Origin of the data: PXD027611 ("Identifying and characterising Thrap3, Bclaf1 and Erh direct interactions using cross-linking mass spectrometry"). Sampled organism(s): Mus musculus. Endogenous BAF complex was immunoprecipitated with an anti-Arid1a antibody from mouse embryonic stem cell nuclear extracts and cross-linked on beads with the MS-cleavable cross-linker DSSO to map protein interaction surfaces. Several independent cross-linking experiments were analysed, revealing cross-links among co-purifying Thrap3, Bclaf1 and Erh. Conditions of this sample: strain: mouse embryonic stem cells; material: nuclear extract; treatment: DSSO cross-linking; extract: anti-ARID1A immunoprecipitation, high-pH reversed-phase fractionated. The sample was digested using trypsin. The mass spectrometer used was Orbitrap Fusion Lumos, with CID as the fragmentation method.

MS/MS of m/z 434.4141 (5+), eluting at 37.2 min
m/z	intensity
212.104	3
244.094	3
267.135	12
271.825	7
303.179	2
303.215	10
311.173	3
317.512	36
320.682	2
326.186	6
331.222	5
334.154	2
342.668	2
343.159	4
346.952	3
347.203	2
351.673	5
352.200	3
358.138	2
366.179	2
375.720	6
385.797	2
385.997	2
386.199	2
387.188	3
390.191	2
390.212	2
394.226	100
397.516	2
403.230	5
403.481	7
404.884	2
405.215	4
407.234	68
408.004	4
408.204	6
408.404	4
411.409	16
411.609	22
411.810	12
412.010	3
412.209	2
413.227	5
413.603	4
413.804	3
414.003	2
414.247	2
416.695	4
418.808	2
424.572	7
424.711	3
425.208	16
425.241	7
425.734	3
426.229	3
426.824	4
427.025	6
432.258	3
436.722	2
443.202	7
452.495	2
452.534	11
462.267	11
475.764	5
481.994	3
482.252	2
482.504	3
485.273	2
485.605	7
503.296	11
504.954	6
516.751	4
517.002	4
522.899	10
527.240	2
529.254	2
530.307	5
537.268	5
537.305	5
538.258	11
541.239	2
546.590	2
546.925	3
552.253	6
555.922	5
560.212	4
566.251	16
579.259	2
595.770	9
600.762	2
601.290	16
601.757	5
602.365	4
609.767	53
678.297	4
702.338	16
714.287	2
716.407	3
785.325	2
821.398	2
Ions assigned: no ion series assigned
Possible peptides: no peptide assigned